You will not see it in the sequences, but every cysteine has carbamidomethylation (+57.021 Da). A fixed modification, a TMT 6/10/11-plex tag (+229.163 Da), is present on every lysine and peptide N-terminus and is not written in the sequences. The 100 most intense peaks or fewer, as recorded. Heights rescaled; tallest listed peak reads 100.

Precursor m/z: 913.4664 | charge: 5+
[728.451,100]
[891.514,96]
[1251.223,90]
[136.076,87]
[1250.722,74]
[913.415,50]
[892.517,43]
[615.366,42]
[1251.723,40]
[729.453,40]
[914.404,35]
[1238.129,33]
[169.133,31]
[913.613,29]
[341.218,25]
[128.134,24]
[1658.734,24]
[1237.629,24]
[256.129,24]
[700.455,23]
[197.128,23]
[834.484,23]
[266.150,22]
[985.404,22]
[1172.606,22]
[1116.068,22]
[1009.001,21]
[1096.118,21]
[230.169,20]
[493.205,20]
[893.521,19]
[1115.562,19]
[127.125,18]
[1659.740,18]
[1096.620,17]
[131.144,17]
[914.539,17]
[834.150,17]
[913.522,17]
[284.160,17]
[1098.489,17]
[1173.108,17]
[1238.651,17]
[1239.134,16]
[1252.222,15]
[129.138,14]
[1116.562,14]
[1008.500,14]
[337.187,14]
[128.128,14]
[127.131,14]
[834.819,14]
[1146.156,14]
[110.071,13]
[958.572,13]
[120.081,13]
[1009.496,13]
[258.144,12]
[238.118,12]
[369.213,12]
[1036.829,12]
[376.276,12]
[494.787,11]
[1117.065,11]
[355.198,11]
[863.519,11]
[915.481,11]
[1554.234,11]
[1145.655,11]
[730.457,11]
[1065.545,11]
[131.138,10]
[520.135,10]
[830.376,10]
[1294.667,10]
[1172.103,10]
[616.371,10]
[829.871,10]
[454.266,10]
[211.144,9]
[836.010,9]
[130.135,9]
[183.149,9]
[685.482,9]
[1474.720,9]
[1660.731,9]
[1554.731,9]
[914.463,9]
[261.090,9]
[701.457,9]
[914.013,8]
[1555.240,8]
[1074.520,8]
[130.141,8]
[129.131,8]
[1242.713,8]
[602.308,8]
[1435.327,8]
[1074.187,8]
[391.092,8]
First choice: ALSGGLYPVSAVLCDDEIMLTIKPGEHGSTYGGNPLGCR
Probability correct: 90%
Modifications: only the fixed ones; Calculated monoisotopic mass: 4562.3013 Da; Matched intensity: 53%; Bond coverage: 9 of 38; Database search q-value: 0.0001; From protein: Ornithine aminotransferase, mitochondrial (Oat, P29758); Observed mass: 4562.296 Da
Interpreted peaks:
y5	602.308
y16	1658.734
y16++	829.871
y17++	1008.500
y19++	1115.562
y20++	1172.103
y21++	1237.629
b5	615.366
b6	728.451
b7	891.514
a6	700.455
a7	863.519
int LSG	258.144
int PVS-H2O	266.150
int PVS	284.160
int PVSA	355.198
int CDD	391.092
int PVSAV	454.266
int CDDE	520.135
int LTIK	685.482
Imm-H	110.071
Imm-Y	136.076
intact tag	230.169
tag reporter	127.125
tag reporter	127.131
tag reporter	128.128
tag reporter	128.134
tag reporter	129.131
tag reporter	129.138
tag reporter	130.135
tag reporter	130.141
tag reporter	131.138
tag reporter	131.144
b5 isotope	616.371
a6 isotope	701.457
b6 isotope	729.453
b6 2nd isotope	730.457
y16++ isotope	830.376
b7 isotope	892.517
b7 2nd isotope	893.521
y17++ isotope	1009.001
y17++ 2nd isotope	1009.496
y19++ isotope	1116.068
y19++ 2nd isotope	1116.562
y19++ 3rd isotope	1117.065
y20++ isotope	1172.606
y20++ 2nd isotope	1173.108
y21++ isotope	1238.129
y16 isotope	1659.740
y16 2nd isotope	1660.731

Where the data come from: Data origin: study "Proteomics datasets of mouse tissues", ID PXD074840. Organism: Mus musculus. The sample: strain: C57BL/6N; sex: male and female mixed in TMT set. The digesting enzyme was trypsin. Instrument: Orbitrap Exploris 240, HCD.